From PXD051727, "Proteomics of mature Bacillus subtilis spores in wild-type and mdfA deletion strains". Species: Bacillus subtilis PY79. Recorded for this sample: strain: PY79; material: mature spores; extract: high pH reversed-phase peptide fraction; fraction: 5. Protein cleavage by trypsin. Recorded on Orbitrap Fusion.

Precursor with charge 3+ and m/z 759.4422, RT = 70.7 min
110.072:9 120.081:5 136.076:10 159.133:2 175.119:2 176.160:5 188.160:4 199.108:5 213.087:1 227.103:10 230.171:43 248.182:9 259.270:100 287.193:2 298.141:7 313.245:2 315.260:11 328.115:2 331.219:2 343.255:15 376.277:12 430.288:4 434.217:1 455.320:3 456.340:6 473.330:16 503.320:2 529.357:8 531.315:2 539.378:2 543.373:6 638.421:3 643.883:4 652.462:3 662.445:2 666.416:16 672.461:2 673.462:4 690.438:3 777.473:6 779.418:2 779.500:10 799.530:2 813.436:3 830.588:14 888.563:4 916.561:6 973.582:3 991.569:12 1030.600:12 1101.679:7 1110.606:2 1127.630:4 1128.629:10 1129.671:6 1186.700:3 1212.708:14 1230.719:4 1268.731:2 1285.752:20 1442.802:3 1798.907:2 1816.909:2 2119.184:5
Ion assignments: 230.17 -> whole tag | 1285.75 -> y7 | 473.33 -> y2 | 343.26 -> b1 | 830.59 -> y3 | 991.57 -> b7 | 376.28 -> y1 | 315.26 -> a1 | 543.37 -> b3 | 456.34 -> b2 | 777.47 -> b5 | 120.08 -> immonium F | 690.44 -> b4 | 455.32 -> y2-H2O | 813.44 -> internal PENDK(tmt) | 662.45 -> a4 | 1268.73 -> y7-NH3
What it could be:
  (tmt)-IISFSVDPENDK(tmt)PK(tmt) - 99%
Mods: a TMT 6/10/11-plex tag on the N-terminus, a TMT 6/10/11-plex tag on K12 and a TMT 6/10/11-plex tag on K14
Molecular formula: C95[13C]12H173N20[15N]3O30
Theoretical neutral mass: 2275.3032 Da
Error: +0.7 ppm
Intensity explained: 36%
Bond coverage: 9 of 13
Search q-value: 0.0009
Source protein: SCO1 protein homolog (ypmQ, P54178)
Location: 91-104
Organism: Bacillus subtilis